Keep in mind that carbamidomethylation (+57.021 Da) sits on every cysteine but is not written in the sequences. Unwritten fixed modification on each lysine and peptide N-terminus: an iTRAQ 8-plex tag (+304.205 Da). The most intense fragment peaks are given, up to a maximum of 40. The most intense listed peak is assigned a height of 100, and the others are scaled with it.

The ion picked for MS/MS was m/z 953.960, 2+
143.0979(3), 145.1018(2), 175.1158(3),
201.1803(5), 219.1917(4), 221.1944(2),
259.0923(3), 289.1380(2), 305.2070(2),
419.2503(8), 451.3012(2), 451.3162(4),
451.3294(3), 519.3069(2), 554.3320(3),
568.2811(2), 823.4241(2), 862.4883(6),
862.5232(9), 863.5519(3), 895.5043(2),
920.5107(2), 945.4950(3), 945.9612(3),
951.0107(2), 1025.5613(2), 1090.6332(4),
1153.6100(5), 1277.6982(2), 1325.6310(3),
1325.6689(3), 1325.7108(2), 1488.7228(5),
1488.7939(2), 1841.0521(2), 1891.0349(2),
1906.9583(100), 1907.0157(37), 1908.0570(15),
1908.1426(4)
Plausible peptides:
- NYGDEEITIYVMR (0.90)
Modifications: only the fixed ones; Theoretical neutral mass: 1905.9449 Da; Backbone bonds with an ion: 6 of 12; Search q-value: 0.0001; Measured neutral mass: 1905.905 Da; Stretches of unproven order: G3-D4, I7-I9, Y10-M12
Ions assigned: [(175.1158, "y1"), (568.2811, "y4"), (895.5043, "y7"), (1153.6100, "y9"), (1325.6310, "y11"), (1488.7228, "y12"), (419.2503, "b1"), (289.1380, "y2-NH3"), (554.3320, "a2")]

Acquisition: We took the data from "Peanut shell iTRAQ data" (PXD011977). The sample analysed here came from Arachis hypogaea. Enzymatic digestion was performed using trypsin. The instrument in this experiment was TripleTOF 5600.